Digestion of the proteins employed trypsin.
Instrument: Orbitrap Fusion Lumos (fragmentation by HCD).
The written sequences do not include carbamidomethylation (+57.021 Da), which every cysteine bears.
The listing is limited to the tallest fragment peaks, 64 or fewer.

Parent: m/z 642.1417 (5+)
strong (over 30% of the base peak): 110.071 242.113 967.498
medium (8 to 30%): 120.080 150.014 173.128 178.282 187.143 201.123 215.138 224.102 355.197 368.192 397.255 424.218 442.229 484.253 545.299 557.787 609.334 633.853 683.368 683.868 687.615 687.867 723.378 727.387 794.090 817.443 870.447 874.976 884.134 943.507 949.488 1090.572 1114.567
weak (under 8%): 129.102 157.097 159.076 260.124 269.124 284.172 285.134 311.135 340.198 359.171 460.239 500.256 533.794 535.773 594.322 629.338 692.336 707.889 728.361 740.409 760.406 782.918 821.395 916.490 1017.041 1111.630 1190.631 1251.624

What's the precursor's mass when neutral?
From (m/z − 1.00728) × 5 we get 3205.672 Da.

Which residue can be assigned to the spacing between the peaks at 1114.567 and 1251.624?
The spacing of 137.057 matches histidine (H), whose residue mass is 137.059.

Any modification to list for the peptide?
Nope.

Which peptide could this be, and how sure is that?
ASTLSPGGGVTVFFHAIISLHFPFNPDLHK
Confidence in the match: confident, 99%

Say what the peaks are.
110.071  H immonium
120.080  F immonium
129.102  y1-H2O
157.097  int. GV
159.076  b2
173.128  int. LS-CO
187.143  int. TL-CO
201.123  int. LS
215.138  int. TL
242.113  b3-H2O
260.124  b3
269.124  int. PGGG
284.172  y2
285.134  int. FH
355.197  b4-H2O
359.171  int. PFN
368.192  int. PGGGV
397.255  y3
442.229  b5-H2O
460.239  b5
484.253  y8²⁺
557.787  y9²⁺
609.334  y5
629.338  y16³⁺
723.378  y6
727.387  y18³⁺
728.361  b9
760.406  y19³⁺
782.918  y13²⁺
794.090  y20³⁺
870.447  y7
874.976  y15²⁺
884.134  y24³⁺
916.490  y25³⁺
943.507  y16²⁺
949.488  y8-H2O
967.498  y8
1017.041  y17²⁺
1090.572  y18²⁺
1114.567  y9
1190.631  y20²⁺
1251.624  y10

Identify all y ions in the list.
y2, y3, y5, y6, y7, y8, y9, y10, y13, y15, y16, y17, y18, y19, y20, y24 and y25.

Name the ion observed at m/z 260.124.
m/z 260.124 is b3: the first 3 residues (AST), charge 1+.

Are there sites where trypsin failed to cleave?
The peptide contains none.